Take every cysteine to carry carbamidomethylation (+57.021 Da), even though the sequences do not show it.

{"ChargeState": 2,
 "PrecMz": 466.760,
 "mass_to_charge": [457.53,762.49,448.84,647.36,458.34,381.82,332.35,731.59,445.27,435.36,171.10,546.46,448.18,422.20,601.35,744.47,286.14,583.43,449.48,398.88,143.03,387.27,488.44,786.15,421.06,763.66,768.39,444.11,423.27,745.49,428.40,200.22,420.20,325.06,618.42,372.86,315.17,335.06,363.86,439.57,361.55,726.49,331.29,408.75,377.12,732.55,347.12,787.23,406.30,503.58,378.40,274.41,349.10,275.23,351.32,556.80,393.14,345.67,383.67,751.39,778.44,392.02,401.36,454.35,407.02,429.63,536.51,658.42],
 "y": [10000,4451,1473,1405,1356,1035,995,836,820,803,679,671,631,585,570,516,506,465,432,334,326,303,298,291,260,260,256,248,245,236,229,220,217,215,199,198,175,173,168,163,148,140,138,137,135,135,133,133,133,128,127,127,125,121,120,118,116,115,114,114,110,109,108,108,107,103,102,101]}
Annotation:
332.35 y3 +GQK
445.27 y4 +I
546.46 y5 +T
647.36 y6 +T
762.49 y7 +D
381.82 y7^2
171.10 b2 +GL
286.14 b3 +D
387.27 b4 +T
488.44 b5 +T
601.35 b6 +I
428.40 y4-NH3
744.47 y7-H2O
583.43 b6-H2O
768.39 b8-H2O
143.03 a2
457.53 parent-H2O^2
763.66 y7 M+1
Candidate: GLDTTIGQK (prob. 99%)
Mods: none; Monoisotopic mass: 931.4975 Da; Bonds covered: 5 of 8; Source protein: RRM domain-containing protein (M408DRAFT_17535, A0A0C3AZM0); Species: Serendipita vermifera; Measured neutral mass: 931.505 Da; Order not shown by the fragments: G1-L2, G7-K9

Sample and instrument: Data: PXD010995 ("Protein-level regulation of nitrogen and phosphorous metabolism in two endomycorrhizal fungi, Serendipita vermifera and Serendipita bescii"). Organism: Serendipita vermifera MAFF 305830. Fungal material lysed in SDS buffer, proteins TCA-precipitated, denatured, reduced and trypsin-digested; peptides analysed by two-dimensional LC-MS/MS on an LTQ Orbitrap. Sample conditions: method: 2D LC-MS/MS, LTQ Orbitrap. Digested with trypsin. Fragment tolerance: 0.5 m/z.